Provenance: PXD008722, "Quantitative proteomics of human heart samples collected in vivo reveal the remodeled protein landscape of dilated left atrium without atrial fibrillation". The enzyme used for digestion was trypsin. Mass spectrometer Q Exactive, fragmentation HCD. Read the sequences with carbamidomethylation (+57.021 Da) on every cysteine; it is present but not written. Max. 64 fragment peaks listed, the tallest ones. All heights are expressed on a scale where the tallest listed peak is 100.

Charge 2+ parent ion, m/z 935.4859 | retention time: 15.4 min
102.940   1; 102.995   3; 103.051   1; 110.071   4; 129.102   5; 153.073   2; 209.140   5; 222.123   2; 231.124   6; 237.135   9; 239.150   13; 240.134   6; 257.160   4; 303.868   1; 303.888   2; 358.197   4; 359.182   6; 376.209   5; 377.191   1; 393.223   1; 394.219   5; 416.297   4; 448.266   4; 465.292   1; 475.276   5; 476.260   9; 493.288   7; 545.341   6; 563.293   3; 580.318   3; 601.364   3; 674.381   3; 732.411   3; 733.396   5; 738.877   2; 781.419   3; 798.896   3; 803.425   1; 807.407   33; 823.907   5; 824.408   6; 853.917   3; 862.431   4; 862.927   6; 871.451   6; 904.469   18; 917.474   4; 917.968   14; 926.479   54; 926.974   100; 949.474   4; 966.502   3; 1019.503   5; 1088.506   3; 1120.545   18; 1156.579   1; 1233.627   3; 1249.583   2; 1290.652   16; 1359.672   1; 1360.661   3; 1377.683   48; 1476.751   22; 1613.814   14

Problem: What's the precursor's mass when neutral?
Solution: By the relation M = (m/z − 1.00728) × 2, M is 1868.957 Da.

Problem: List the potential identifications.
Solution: QKHVSGITDTEEERIK
Probability: 99%

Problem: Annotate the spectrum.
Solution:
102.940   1 [none]; 102.995   3 [none]; 103.051   1 [none]; 110.071   4 [imm. H]; 129.102   5 [y1-H2O]; 153.073   2 [none]; 209.140   5 [internal HV-CO]; 222.123   2 [none]; 231.124   6 [none]; 237.135   9 [internal HV]; 239.150   13 [b2-H2O]; 240.134   6 [b2-NH3]; 257.160   4 [b2]; 303.868   1 [none]; 303.888   2 [none]; 358.197   4 [none]; 359.182   6 [none]; 376.209   5 [b3-H2O]; 377.191   1 [b3-NH3]; 393.223   1 [none]; 394.219   5 [b3]; 416.297   4 [y3]; 448.266   4 [none]; 465.292   1 [a4]; 475.276   5 [b4-H2O]; 476.260   9 [b4-NH3]; 493.288   7 [b4]; 545.341   6 [y4]; 563.293   3 [b5-NH3]; 580.318   3 [b5]; 601.364   3 [none]; 674.381   3 [y5]; 732.411   3 [b7-H2O]; 733.396   5 [b7-NH3]; 738.877   2 [y13^2]; 781.419   3 [none]; 798.896   3 [y14-NH3^2]; 803.425   1 [y6]; 807.407   33 [y14^2]; 823.907   5 [none]; 824.408   6 [none]; 853.917   3 [b15-NH3^2]; 862.431   4 [b15^2]; 862.927   6 [b15^2 13C]; 871.451   6 [y15^2]; 904.469   18 [y7]; 917.474   4 [none]; 917.968   14 [none]; 926.479   54 [parent-H2O^2]; 926.974   100 [parent-NH3^2]; 949.474   4 [b9-NH3]; 966.502   3 [b9]; 1019.503   5 [y8]; 1088.506   3 [none]; 1120.545   18 [y9]; 1156.579   1 [none]; 1233.627   3 [y10]; 1249.583   2 [none]; 1290.652   16 [y11]; 1359.672   1 [y12-H2O]; 1360.661   3 [y12-NH3]; 1377.683   48 [y12]; 1476.751   22 [y13]; 1613.814   14 [y14]